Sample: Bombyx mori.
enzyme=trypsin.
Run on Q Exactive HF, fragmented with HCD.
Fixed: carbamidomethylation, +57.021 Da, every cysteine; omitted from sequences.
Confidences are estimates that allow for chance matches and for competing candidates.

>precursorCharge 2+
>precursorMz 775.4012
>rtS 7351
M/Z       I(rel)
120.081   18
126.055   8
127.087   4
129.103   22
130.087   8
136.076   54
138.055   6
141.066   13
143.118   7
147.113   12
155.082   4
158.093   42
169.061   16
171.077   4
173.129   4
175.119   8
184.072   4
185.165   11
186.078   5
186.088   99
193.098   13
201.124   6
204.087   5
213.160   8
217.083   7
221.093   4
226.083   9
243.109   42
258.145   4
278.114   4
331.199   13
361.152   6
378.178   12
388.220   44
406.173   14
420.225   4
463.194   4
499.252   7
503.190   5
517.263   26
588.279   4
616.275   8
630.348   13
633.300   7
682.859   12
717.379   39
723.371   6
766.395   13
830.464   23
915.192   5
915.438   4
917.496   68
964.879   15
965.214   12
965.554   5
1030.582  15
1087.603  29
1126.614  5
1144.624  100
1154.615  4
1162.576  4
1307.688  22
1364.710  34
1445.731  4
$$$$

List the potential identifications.
NAGYGGLSLSIEGPSK
Match probability: 0.99

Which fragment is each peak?
| m/z | ion |
|---|---|
| 147.113 | y1 |
| 331.199 | y3 |
| 388.220 | y4 |
| 517.263 | y5 |
| 630.348 | y6 |
| 717.379 | y7 |
| 830.464 | y8 |
| 917.496 | y9 |
| 1030.582 | y10 |
| 1087.603 | y11 |
| 1144.624 | y12 |
| 1307.688 | y13 |
| 1364.710 | y14 |
| 682.859 | y14^2 |
| 186.088 | b2 |
| 243.109 | b3 |
| 406.173 | b4 |
| 463.194 | b5 |
| 633.300 | b7 |
| 1162.576 | b12 |
| 129.103 | y1-H2O |
| 130.087 | y1-NH3 |
| 499.252 | y5-H2O |
| 1126.614 | y12-H2O |
| 169.061 | b2-NH3 |
| 226.083 | b3-NH3 |
| 503.190 | b6-NH3 |
| 616.275 | b7-NH3 |
| 158.093 | a2 |
| 378.178 | a4 |
| 766.395 | parent-H2O^2 |
| 127.087 | int(GP-CO) |
| 155.082 | int(GP) |
| 173.129 | int(LS-CO) |
| 193.098 | int(GY-CO) |
| 201.124 | int(LS) |
| 221.093 | int(GY) |
| 258.145 | int(GLS) |
| 278.114 | int(GYG) |
| 136.076 | Imm-Y |

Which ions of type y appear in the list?
y1, y3, y4, y5, y6, y7, y8, y9, y10, y11, y12, y13 and y14.

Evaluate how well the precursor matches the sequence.
That is an error of +6.1 ppm, since the calculated m/z is 775.3965.